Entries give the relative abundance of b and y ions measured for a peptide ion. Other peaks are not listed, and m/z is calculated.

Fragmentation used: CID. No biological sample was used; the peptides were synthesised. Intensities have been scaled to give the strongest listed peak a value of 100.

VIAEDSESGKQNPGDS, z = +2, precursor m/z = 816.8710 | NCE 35
284.197 1 b3
375.151 42 y4
413.239 3 b4
489.194 11 y5
528.266 34 b5
553.241 2 y11^2+
615.298 100 b6
617.253 5 y6
629.799 3 b12^2+
675.276 4 y13^2+
678.326 3 b13^2+
706.836 10 b14^2+
710.795 12 y14^2+
744.341 14 b7
745.348 18 y7
764.350 55 b15^2+
767.337 4 y15^2+
802.369 10 y8
831.373 4 b8
888.395 6 b9
889.401 26 y9
1016.490 11 b10
1018.444 6 y10
1105.476 9 y11
1144.548 19 b11
1220.503 6 y12
1258.591 93 b12
1349.545 2 y13
1420.582 4 y14

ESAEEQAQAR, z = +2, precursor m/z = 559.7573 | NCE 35
175.119 16 y1
217.082 5 b2
246.156 69 y2
287.159 2 y5^2+
288.119 7 b3
351.680 2 y6^2+
374.215 75 y3
416.201 14 y7^2+
417.162 15 b4
445.252 100 y4
451.720 18 y8^2+
495.236 7 y9^2+
546.204 13 b5
573.310 95 y5
674.263 13 b6
702.353 95 y6
745.300 17 b7
831.396 23 y7
873.358 11 b8
902.433 17 y8
944.396 12 b9

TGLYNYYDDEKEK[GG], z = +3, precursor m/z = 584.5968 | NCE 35
259.650 4 y3^2+
261.156 18 y1
272.160 20 b3
324.172 6 y4^2+
381.685 14 y5^2+
390.198 6 y2
435.224 9 b4
439.199 15 y6^2+
518.293 22 y3
520.730 30 y7^2+
549.267 17 b5
602.262 14 y8^2+
647.336 13 y4
659.283 31 y9^2+
681.796 9 b11^2+
712.330 30 b6
740.815 100 y10^2+
746.317 23 b12^2+
762.363 33 y5
797.357 29 y11^2+
825.868 15 y12^2+
875.393 4 b7
877.390 22 y6
990.420 4 b8
1040.453 7 y7
1105.447 4 b9

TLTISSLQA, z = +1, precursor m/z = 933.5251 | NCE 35
418.230 4 y4
505.262 21 y5
516.303 7 b5
603.335 16 b6
618.346 19 y6
716.419 56 b7
719.393 28 y7
844.477 100 b8

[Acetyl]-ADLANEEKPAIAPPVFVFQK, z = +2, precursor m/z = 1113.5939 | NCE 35
342.166 8 b3
413.203 13 b4
422.240 7 y3
521.308 6 y4
527.246 2 b5
541.262 3 b10^2+
656.289 24 b6
657.384 8 y12^2+
668.377 13 y5
721.432 10 y13^2+
767.445 3 y6
785.331 4 b7
850.475 2 y15^2+
853.443 9 b16^2+
864.498 7 y7
907.496 5 y16^2+
943.015 2 y17^2+
961.551 100 y8
999.557 25 y18^2+
1010.479 3 b9
1032.588 45 y9
1040.541 2 b19^2+
1057.070 2 y19^2+
1081.516 5 b10
1145.672 5 y10
1194.600 5 b11
1216.709 4 y11
1265.637 20 b12
1313.762 99 y12
1441.857 12 y13
1558.811 5 b15
1570.899 5 y14
1699.942 2 y15
1705.880 3 b16
1804.948 5 b17
1952.016 2 b18

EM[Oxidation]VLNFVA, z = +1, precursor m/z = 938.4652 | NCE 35
376.154 2 b3
450.235 1 y4
489.238 3 b4
563.319 3 y5
603.281 5 b5
662.387 4 y6
750.349 44 b6
809.423 1 y7
849.417 100 b7

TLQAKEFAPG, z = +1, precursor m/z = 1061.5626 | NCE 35
414.235 2 b4
542.330 2 b5
671.372 4 b6
818.441 11 b7
847.431 1 y8
889.478 100 b8
986.531 2 b9

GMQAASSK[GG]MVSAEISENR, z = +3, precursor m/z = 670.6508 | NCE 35
253.122 6 y4^2+
289.162 9 y2
309.664 4 y5^2+
317.128 6 b3
374.185 8 y6^2+
388.165 8 b4
409.704 6 y7^2+
418.204 34 y3
438.206 2 b8^2+
453.220 10 y8^2+
459.202 16 b5
503.726 14 b9^2+
505.237 63 y4
546.234 18 b6
553.260 21 b10^2+
568.274 14 y10^2+
596.776 35 b11^2+
618.321 78 y5
632.295 100 b12^2+
633.266 42 b7
689.343 15 y11^2+
696.816 43 b13^2+
732.859 22 y12^2+
747.363 37 y6
753.358 67 b14^2+
776.375 25 y13^2+
796.874 58 b15^2+
811.894 24 y14^2+
818.400 58 y7
847.412 36 y15^2+
861.395 14 b16^2+
875.404 19 b8
905.432 25 y8
911.442 37 y16^2+
918.417 13 b17^2+
976.962 3 y17^2+
1004.501 3 y9
1006.444 13 b9
1105.513 7 b10
1135.541 4 y10
1192.545 4 b11
1263.582 1 b12

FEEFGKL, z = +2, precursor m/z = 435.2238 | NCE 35
132.102 3 y1
260.197 2 y2
277.118 64 b2
317.218 10 y3
369.676 8 b6^2+
406.161 15 b3
464.287 25 y4
553.229 5 b4
593.329 100 y5
610.251 4 b5
722.372 10 y6
738.346 13 b6